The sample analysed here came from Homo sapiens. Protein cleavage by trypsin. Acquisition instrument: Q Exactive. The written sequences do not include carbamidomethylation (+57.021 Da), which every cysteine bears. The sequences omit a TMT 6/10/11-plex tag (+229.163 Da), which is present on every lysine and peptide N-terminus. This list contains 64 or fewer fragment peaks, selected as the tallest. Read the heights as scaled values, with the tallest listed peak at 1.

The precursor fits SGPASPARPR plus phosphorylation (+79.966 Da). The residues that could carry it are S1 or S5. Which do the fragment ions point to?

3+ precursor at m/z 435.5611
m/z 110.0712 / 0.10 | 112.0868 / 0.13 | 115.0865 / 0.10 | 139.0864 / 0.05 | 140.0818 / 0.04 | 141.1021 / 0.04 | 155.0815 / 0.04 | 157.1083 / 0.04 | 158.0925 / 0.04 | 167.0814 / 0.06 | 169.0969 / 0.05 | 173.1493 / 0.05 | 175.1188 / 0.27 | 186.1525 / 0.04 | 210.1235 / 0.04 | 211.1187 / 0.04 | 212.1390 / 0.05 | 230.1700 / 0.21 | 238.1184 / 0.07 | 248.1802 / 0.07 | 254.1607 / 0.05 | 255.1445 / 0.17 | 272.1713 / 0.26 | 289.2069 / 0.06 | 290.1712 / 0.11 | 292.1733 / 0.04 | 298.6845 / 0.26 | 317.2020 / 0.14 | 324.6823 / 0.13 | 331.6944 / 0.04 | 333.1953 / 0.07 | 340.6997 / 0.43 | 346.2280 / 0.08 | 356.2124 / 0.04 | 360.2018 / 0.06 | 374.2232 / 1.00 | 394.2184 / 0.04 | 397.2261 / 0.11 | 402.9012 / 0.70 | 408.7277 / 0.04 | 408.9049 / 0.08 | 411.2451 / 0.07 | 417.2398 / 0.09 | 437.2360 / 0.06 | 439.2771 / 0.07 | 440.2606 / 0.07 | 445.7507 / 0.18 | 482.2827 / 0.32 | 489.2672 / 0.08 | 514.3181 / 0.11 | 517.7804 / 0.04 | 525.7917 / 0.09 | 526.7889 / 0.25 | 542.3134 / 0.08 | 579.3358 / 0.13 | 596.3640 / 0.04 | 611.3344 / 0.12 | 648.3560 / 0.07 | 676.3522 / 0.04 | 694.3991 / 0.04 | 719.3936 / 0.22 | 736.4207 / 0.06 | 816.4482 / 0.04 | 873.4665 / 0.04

The signal assigned to b1 at 317.2020, b2 at 374.2232 and b4 at 542.3134 is compatible with S5 and not with S1. The site is S5, and the peptide is written SGPAS[Phospho]PARPR.

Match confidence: confident, 99%
Identified fragments: 175.1188 y1 | 272.1713 y2 | 596.3640 y5 | 298.6845 y5 2+ | 317.2020 b1 | 374.2232 b2 | 542.3134 b4 | 157.1083 y1-H2O | 158.0925 y1-NH3 | 254.1607 y2-H2O | 255.1445 y2-NH3 | 411.2451 y3-NH3 | 482.2827 y4-NH3 | 579.3358 y5-NH3 | 290.1712 y5-NH3 2+ | 333.1953 y6-H3PO4 2+ | 736.4207 y7-H3PO4 | 417.2398 y8-H3PO4 2+ | 445.7507 y9-H3PO4 2+ | 356.2124 b2-H2O | 611.3344 b5-H3PO4 | 289.2069 a1 | 346.2280 a2 | 514.3181 a4 | 402.9012 parent-H3PO4 3+ | 141.1021 PA-CO internal | 155.0815 GP internal | 169.0969 PA internal | 112.0868 immonium R-NH3 | 230.1700 cleaved tag